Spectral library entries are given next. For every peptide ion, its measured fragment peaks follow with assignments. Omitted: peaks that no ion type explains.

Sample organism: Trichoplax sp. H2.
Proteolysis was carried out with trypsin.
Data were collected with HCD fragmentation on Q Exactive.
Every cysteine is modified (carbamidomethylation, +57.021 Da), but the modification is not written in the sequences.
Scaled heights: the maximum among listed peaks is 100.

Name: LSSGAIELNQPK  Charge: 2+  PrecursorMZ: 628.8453
Peak: 102.055 / 11 "immonium E"
Peak: 129.102 / 61 "y1-H2O"
Peak: 130.086 / 9 "y1-NH3"
Peak: 147.113 / 37 "y1"
Peak: 173.129 / 82 "a2"
Peak: 183.113 / 14 "b2-H2O"
Peak: 198.087 / 16 "SGA-H2O internal"
Peak: 201.124 / 43 "b2"
Peak: 216.098 / 46 "SGA internal"
Peak: 226.154 / 17 "y2-H2O"
Peak: 244.165 / 58 "y2"
Peak: 270.144 / 12 "b3-H2O"
Peak: 303.131 / 19 "SSGA internal"
Peak: 356.190 / 10 "y6-NH3^2+"
Peak: 388.220 / 18 "a5"
Peak: 416.212 / 22 "b5"
Peak: 599.350 / 23 "y5"
Peak: 728.387 / 100 "y6"
Peak: 841.482 / 73 "y7"
Peak: 1056.568 / 14 "y10"
Match probability: 0.99

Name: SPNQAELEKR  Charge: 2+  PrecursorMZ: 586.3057
Peak: 84.081 / 88 "immonium K-NH3"
Peak: 87.056 / 53 "immonium N"
Peak: 157.097 / 100 "a2"
Peak: 175.119 / 62 "y1"
Peak: 185.093 / 14 "b2"
Peak: 281.126 / 17 "b3-H2O"
Peak: 303.213 / 65 "y2"
Peak: 542.789 / 29 "y9^2+"
Peak: 545.334 / 19 "y4"
Peak: 577.792 / 21 "precursor-NH3^2+"
Peak: 674.385 / 30 "y5"
Peak: 745.413 / 55 "y6"
Peak: 873.471 / 31 "y7"
Peak: 987.509 / 22 "y8"
Match probability: 0.99

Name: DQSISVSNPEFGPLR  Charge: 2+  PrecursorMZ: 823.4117
Peak: 120.081 / 16 "immonium F"
Peak: 244.092 / 87 "b2"
Peak: 313.114 / 100 "b3-H2O"
Peak: 331.125 / 17 "b3"
Peak: 442.279 / 14 "y4"
Peak: 589.341 / 16 "y5"
Peak: 815.436 / 27 "y7"
Peak: 929.484 / 21 "y8"
Peak: 1016.517 / 25 "y9"
Peak: 1202.617 / 78 "y11"
Match probability: 0.99

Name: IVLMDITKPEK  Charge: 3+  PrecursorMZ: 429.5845
Peak: 104.053 / 7 "immonium M"
Peak: 129.102 / 53 "y1-H2O"
Peak: 130.086 / 15 "y1-NH3"
Peak: 147.112 / 20 "y1"
Peak: 185.165 / 100 "a2"
Peak: 213.160 / 45 "b2"
Peak: 276.153 / 5 "y2"
Peak: 360.157 / 18 "LMD internal"
Peak: 373.207 / 26 "y3"
Peak: 481.253 / 6 "y8^2+"
Peak: 602.347 / 9 "y5"
Peak: 715.431 / 8 "y6"
Peak: 830.454 / 40 "y7"
Peak: 961.496 / 9 "y8"
Match probability: 0.99

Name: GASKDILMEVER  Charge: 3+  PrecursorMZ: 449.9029
Peak: 101.071 / 56 "a2"
Peak: 102.055 / 45 "immonium E"
Peak: 104.053 / 47 "immonium M"
Peak: 129.066 / 15 "b2"
Peak: 158.092 / 17 "y1-NH3"
Peak: 175.119 / 100 "y1"
Peak: 287.134 / 8 "y2-NH3"
Peak: 304.161 / 19 "y2"
Peak: 357.213 / 5 "KDI internal"
Peak: 403.229 / 48 "y3"
Peak: 441.208 / 8 "b5-H2O"
Peak: 459.217 / 17 "b5"
Peak: 514.260 / 9 "y4-H2O"
Peak: 532.273 / 67 "y4"
Peak: 572.301 / 48 "b6"
Peak: 663.312 / 48 "y5"
Peak: 1004.495 / 6 "y8"
Match probability: 0.99